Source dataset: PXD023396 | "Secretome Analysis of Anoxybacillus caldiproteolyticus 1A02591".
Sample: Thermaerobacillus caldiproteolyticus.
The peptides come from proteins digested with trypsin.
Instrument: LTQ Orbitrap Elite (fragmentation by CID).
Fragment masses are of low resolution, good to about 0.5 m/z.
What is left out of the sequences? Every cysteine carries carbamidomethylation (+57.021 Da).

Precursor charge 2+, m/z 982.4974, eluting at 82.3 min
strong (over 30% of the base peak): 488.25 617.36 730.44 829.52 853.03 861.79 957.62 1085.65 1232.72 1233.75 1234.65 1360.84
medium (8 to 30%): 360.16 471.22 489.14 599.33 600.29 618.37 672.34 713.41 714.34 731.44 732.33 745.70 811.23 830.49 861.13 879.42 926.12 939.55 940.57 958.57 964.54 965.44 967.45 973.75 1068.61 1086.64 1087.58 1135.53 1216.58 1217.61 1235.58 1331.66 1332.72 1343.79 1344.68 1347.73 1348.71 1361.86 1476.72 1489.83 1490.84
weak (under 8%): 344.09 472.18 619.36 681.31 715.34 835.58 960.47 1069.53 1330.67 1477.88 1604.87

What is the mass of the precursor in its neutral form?
The calculation (m/z − 1.00728) × 2 returns 1962.980 Da.

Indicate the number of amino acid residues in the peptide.
Length: 16 residues.

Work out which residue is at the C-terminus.
R (arginine).

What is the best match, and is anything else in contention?
LETMEQFQQVIEQGKR
Confidence: confident
Close rivals: none in contention

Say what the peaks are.
* 861.79 = y14 2+
* 730.44 = y6
* 1232.72 = y10
* 617.36 = y5
* 1085.65 = y9
* 957.62 = y8
* 829.52 = y7
* 1360.84 = y11
* 1233.75 = y10 M+1
* 488.25 = y4
* 731.44 = y6 M+1
* 811.23 = y13 2+
* 1086.64 = y9 M+1
* 1361.86 = y11 M+1
* 958.57 = y8 M+1
* 1068.61 = y9-NH3
* 618.37 = y5 M+1
* 1489.83 = y12
* 360.16 = y3
* 830.49 = y7 M+1
* 745.70 = y12 2+
* 1490.84 = y12 M+1
* 940.57 = y8-NH3
* 879.42 = b7
* 732.33 = b6
* 1216.58 = b10-H2O
* 1343.79 = y11-NH3
* 1135.53 = b9
* 1347.73 = b11
* 599.33 = y5-H2O
* 926.12 = y15 2+
* 973.75 = parent-H2O 2+
* 939.55 = y8-H2O
* 1476.72 = b12
* 489.14 = y4 M+1
* 1344.68 = y11-NH3 M+1
* 471.22 = y4-NH3
* 713.41 = y6-NH3
* 1348.71 = b11 M+1
* 344.09 = b3
* 1069.53 = y9-NH3 M+1
* 1604.87 = b13
* 1330.67 = b11-NH3
* 681.31 = y11 2+
* 1477.88 = b12 M+1

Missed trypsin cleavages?
Missed cleavages: 1; C-terminal to K15.

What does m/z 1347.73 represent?
The signal at m/z 1347.73 corresponds to b11, namely the first 11 residues (LETMEQFQQVI), charge 1+.